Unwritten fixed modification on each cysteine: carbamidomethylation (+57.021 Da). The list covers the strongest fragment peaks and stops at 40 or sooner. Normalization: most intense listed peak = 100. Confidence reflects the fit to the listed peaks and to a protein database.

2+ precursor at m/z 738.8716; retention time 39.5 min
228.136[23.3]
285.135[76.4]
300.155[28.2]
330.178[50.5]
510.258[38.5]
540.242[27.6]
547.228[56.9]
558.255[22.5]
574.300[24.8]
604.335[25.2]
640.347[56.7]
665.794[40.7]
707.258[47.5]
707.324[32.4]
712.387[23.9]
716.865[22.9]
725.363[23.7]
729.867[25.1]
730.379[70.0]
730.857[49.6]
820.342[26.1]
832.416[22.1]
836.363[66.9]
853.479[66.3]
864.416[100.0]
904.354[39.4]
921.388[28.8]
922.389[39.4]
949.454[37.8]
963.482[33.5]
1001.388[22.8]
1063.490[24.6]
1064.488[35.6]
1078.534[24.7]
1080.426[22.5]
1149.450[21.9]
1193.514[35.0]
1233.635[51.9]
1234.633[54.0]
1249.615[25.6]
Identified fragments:
  604.335 y6
  864.416 y8
  963.482 y9
  1249.615 y12
  228.136 b2
  729.867 precursor-H2O^2
Best hit: LNATNVEMATVDAK, fairly high, 90%
Modifications: none; Elemental formula: C61H105N17O23S; Calculated monoisotopic mass: 1475.7290 Da; Backbone bonds with an ion: 4 of 13; Observed mass: 1475.729 Da

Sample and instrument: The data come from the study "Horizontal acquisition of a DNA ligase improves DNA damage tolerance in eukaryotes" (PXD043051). The sample under study is from Adineta vaga. Recorded for this sample: material: whole animal soluble protein extract. The digesting enzyme was trypsin. Data were collected on timsTOF Pro.